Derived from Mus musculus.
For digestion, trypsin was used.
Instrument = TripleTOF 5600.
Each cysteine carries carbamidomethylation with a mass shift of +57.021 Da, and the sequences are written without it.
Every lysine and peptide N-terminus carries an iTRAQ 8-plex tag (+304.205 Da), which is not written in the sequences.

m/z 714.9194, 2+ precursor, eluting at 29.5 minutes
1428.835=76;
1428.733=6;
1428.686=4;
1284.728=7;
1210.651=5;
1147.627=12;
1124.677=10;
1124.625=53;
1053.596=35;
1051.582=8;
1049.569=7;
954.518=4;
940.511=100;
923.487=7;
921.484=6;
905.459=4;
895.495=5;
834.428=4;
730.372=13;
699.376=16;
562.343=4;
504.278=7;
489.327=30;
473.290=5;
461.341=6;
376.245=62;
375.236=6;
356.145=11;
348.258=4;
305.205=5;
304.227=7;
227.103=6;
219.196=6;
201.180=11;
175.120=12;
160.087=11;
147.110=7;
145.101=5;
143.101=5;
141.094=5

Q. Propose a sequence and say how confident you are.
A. AIPLPEEVTR [very high, 99%]

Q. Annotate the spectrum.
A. 175.120 y1, 375.236 y3, 504.278 y4, 730.372 y6, 940.511 y8, 1053.596 y9, 376.245 b1, 923.487 y8-NH3, 348.258 a1, 461.341 a2, 1428.835 prec, 227.103 internal PE, 356.145 internal PEE

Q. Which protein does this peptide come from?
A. Elongation factor-like GTPase 1 (Efl1, Q8C0D5), residues 755 to 764.